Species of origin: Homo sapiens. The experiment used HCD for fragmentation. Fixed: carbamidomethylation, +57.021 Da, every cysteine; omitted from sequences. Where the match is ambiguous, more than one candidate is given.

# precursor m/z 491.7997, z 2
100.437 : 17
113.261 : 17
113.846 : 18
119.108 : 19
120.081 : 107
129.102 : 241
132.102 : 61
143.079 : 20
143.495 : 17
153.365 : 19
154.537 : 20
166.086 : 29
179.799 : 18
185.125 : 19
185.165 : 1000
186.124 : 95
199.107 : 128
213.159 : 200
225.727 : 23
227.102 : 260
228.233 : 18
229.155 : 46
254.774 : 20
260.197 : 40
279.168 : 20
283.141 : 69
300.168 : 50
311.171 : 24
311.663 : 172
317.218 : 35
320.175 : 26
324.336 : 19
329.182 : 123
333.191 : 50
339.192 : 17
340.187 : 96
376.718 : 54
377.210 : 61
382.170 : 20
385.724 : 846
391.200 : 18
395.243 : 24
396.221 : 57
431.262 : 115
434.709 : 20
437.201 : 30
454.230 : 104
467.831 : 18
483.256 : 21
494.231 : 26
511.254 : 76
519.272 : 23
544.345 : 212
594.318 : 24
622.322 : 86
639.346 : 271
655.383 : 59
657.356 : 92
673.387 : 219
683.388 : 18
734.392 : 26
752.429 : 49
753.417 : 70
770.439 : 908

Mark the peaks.
132.102 y1+
185.165 a2+
186.124 int GK
199.107 int PE-CO
213.159 b2+
227.102 int PE
260.197 y2+
300.168 int NGK
317.218 y3+
340.187 int IPE
376.718 y7-H2O++
377.210 y7-NH3++
385.724 y7++
431.262 y4+
454.230 int PELN
511.254 int PELNG
544.345 y5+
639.346 int PELNGK
655.383 y6-H2O+
673.387 y6+
752.429 y7-H2O+
753.417 y7-NH3+
770.439 y7+

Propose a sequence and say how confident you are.
VIPELNGKL
Confidence: 99%

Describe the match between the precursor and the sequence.
Theoretical m/z 491.8002; mass error -1.1 ppm.

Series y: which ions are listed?
y1, y2, y3, y4, y5, y6 and y7.

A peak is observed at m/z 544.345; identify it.
Ion: y5+. m/z: 544.345. Corresponds to the last 5 residues (LNGKL), charge 1+.

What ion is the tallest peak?
m/z 185.165 is a2+: the first 2 residues (VI), charge 1+, minus CO.